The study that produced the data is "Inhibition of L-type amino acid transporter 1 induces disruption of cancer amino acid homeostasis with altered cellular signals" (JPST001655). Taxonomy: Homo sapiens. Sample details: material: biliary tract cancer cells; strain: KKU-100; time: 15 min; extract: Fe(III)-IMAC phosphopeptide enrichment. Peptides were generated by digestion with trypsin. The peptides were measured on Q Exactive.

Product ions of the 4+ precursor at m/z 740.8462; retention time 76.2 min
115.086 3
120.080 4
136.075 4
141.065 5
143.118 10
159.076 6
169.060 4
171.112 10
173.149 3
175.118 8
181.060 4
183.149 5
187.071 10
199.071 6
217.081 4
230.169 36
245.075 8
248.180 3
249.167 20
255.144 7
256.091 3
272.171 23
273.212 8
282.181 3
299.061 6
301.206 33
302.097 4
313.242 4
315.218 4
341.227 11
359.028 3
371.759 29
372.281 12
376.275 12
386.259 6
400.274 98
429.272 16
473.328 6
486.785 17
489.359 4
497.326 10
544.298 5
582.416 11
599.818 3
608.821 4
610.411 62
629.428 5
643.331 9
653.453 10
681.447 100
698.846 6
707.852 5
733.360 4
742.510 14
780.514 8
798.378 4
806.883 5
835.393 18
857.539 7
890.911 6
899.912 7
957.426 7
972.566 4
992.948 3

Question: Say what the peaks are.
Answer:
* 175.118 = y1
* 272.171 = y2
* 629.428 = y3
* 315.218 = y3^2+
* 742.510 = y4
* 371.759 = y4^2+
* 857.539 = y5
* 429.272 = y5^2+
* 972.566 = y6
* 486.785 = y6^2+
* 544.298 = y7^2+
* 608.821 = y8^2+
* 301.206 = b1
* 400.274 = b2
* 497.326 = b3
* 610.411 = b4
* 681.447 = b5
* 780.514 = b6
* 255.144 = y2-NH3
* 599.818 = y8-H2O^2+
* 643.331 = y9-H3PO4^2+
* 707.852 = y10-H3PO4^2+
* 273.212 = a1
* 372.281 = a2
* 582.416 = a4
* 653.453 = a5
* 143.118 = internal-AV-CO
* 159.076 = internal-AD-CO
* 171.112 = internal-AV
* 187.071 = internal-AD
* 217.081 = internal-DE-CO
* 245.075 = internal-DE
* 282.181 = internal-PIA
* 302.097 = internal-DEG
* 230.169 = intact tag

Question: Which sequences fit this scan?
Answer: (tmt)-AVPIAVADEGES(ph)ES(ph)EDDDLK(tmt)PR [secure, 99%]

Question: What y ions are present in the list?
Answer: y1, y2, y3, y4, y5, y6, y7 and y8.